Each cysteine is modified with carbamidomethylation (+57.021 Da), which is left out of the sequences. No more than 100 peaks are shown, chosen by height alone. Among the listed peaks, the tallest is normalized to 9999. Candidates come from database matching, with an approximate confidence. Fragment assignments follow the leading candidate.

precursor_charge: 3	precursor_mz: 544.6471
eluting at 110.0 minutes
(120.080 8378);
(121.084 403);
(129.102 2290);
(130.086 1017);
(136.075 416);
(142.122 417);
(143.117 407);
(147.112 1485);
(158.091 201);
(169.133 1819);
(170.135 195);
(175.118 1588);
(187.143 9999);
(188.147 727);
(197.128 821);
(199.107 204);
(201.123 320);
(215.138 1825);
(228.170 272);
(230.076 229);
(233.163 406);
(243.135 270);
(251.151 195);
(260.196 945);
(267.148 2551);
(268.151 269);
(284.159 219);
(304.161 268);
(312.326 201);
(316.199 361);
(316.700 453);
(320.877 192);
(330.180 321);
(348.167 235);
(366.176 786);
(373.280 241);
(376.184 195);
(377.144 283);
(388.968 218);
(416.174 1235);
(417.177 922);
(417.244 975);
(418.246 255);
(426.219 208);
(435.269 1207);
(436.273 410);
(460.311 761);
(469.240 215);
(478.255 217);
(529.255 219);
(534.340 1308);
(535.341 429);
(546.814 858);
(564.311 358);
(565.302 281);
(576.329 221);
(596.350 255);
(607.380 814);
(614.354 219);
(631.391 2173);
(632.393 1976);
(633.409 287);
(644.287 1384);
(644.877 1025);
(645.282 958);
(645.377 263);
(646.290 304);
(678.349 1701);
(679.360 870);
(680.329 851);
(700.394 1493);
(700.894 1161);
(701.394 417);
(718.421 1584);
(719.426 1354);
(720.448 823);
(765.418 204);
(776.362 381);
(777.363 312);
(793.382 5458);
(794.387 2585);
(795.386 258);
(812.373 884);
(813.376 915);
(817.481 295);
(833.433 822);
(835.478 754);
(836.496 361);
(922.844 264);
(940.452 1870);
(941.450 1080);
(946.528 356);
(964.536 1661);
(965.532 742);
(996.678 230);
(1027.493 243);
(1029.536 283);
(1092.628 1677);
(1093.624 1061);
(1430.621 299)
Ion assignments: 147.112 y1, 260.196 y2, 373.280 y3, 187.143 y3++, 460.311 y4, 607.380 y5, 964.536 y8, 1092.628 y9, 546.814 y9++, 596.350 y10++, 644.877 y11++, 215.138 b2, 129.102 y1-H2O, 130.086 y1-NH3, 817.481 y7-H2O, 946.528 y8-H2O, 700.394 y12-H2O++, 197.128 b2-H2O, 201.123 internal SL, 228.170 internal VK, 243.135 internal IE, 376.184 internal DLF, 120.080 Imm-F, 121.084 Imm-F isotope, 645.377 y11++ isotope, 700.894 y12-H2O++ isotope, 701.394 y12-H2O++ 2nd isotope, 965.532 y8 isotope, 1093.624 y9 isotope
First choice: TIEPVKEDLFSLIK
Match probability: 99%
Error: +0.8 ppm
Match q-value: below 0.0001
Protein match: MAO (MEDL_9310, A0A8S3QDR5)
Species: Mytilus edulis

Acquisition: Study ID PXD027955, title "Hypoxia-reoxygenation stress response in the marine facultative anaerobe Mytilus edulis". Sample source (organism): Mytilus edulis. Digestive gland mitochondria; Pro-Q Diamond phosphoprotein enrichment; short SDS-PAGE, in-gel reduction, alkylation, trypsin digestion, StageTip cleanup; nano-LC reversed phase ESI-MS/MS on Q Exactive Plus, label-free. Recorded for this sample: material: digestive gland mitochondria; extract: phosphoprotein enrichment; treatment: normoxic control. Digest: trypsin.